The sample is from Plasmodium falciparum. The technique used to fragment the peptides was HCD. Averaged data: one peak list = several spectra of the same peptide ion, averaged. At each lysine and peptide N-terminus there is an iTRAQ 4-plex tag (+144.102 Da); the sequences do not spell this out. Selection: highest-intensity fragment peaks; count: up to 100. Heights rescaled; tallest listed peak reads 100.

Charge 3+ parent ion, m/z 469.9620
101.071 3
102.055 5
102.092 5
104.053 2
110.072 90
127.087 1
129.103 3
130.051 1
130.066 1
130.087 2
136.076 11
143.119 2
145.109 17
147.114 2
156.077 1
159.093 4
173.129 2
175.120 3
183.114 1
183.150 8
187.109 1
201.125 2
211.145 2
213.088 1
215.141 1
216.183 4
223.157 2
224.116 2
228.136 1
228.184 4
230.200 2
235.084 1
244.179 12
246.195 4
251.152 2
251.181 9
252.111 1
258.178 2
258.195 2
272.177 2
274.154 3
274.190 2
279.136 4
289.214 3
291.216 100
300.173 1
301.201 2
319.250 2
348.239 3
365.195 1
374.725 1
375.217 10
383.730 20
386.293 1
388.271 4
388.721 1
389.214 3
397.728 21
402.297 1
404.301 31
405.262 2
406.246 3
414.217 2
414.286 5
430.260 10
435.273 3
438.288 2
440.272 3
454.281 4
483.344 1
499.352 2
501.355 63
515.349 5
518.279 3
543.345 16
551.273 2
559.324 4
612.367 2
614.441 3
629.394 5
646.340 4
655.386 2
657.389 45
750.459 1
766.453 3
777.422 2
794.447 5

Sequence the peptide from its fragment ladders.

The 3+ precursor at m/z 469.9620 corresponds to a neutral mass of 1406.864 Da.

Series: y; read from: C-terminus; start: water plus a proton (19.018):
y1 291.216: +272.198 = K(+144.10)
y2 404.301: +113.085 = L/I
y3 501.355: +97.054 = P
y4 614.441: +113.086 = L/I
Last y -> MH+ (whole peptide): 793.43 = a gap, left open

b-ion series, N-terminus onward, starting at 1.007 (a proton):
b1 244.179: +243.172 = V with the terminal +144.10
b2 430.260: +186.081 = W
b3 543.345: +113.085 = L/I
b4 657.389: +114.044 = N
b5 794.447: +137.058 = H

Sequence matched: VWLNHLPIK (theoretical mass 1406.864 Da). The mass differences alone cannot distinguish L from I.

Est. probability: 99%
Annotated peaks:
110.072	H immonium
145.109	tag ion
159.093	W immonium
183.150	internal LP-28
211.145	internal LP
216.183	a1
223.157	internal HL-28
224.116	internal NH-28
228.136	internal LN
244.179	b1
251.152	internal HL
251.181	y3(2+)
252.111	internal NH
272.177	internal WL-28
274.190	y1-17
291.216	y1
300.173	internal WL
365.195	internal LNH
386.293	y2-18
388.721	b5-18(2+)
389.214	b5-17(2+)
397.728	b5(2+)
404.301	y2
414.217	internal WLN
430.260	b2
483.344	y3-18
501.355	y3
515.349	a3
543.345	b3
551.273	internal WLNH
614.441	y4
629.394	a4
657.389	b4
766.453	a5
777.422	b5-17
794.447	b5